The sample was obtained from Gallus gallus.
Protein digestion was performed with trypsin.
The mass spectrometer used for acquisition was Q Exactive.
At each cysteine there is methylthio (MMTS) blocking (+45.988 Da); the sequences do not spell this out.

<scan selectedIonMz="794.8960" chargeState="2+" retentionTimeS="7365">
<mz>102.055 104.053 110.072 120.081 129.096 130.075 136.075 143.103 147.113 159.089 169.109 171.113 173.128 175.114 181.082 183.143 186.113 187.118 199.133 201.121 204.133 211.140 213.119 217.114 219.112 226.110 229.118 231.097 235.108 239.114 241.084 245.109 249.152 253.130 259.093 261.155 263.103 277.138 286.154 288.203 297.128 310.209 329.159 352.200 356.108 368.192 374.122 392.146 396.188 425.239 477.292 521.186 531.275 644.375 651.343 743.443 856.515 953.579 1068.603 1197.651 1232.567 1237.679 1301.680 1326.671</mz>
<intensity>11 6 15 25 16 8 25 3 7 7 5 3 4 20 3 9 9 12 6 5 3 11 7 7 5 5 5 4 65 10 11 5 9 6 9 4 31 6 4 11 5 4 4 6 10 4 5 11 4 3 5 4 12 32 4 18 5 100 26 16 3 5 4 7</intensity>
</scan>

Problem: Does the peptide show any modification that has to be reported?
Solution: No, none to report.

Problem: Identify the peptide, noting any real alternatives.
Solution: DFEEDPLVLNEIR
Conf.: almost certain

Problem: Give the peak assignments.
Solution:
102.055  imm(E)
120.081  imm(F)
231.097  internal EE-CO
235.108  a2
259.093  internal EE
263.103  b2
288.203  y2
356.108  internal EED-H2O
374.122  internal EED
392.146  b3
425.239  internal DPLV
477.292  y8++
521.186  b4
644.375  y5
743.443  y6
856.515  y7
953.579  y8
1068.603  y9
1197.651  y10
1326.671  y11

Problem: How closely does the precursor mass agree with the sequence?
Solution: The theoretical value, m/z 794.8963, yields a relative error of -0.4 ppm.

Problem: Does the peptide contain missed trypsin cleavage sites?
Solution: None were missed.

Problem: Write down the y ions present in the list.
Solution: y2, y5, y6, y7, y8, y9, y10 and y11.

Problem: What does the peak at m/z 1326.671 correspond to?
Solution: That peak, m/z 1326.671, is y11: the last 11 residues (EEDPLVLNEIR), charge 1+.